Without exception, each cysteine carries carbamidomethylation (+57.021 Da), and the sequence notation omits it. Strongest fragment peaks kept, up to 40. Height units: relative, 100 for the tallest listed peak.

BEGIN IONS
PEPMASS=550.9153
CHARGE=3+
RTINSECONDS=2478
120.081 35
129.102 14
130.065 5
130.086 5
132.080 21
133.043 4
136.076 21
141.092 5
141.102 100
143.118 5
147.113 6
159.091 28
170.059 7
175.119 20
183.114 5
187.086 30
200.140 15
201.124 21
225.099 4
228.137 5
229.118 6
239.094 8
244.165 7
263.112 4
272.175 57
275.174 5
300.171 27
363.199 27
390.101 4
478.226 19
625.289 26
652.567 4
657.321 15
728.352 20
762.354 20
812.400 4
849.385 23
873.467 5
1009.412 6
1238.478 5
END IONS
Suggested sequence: LWIDNCSHFDSTR
Confidence: 0.99
Alternative assignments: none
Modifications: only the fixed ones
Molecular formula: C71H103N21O23S
Precursor mass error: -0.9 ppm
Matched intensity: 51%
Bond coverage: 9 of 12
Order not shown by the fragments: L1-W2, D4-N5, S11-T12
Matched peaks:
a2	272.175
imm F	120.081
imm W	159.091
y3	363.199
b2	300.171
y5	625.289
y7	849.385
int. ID-CO	201.124
y6	762.354
y1	175.119
y4	478.226
int. ID	229.118
y8	1009.412
y10	1238.478
imm C(cam)	133.043
int. SH	225.099

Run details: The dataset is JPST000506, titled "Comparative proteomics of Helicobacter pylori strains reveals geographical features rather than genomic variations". The study profiles the whole proteomes of 7 Helicobacter pylori strains by LC-MS/MS. It searches the data against a non-redundant tryptic peptide database built from 52 sequenced H. pylori genomes, so that strains without a sequenced genome can also be analysed. Strains are clustered by proteome profile and compared with genome-based clustering, and phosphorylation sites are identified. The sample: organism: Helicobacter pylori. The peptides result from digestion with trypsin.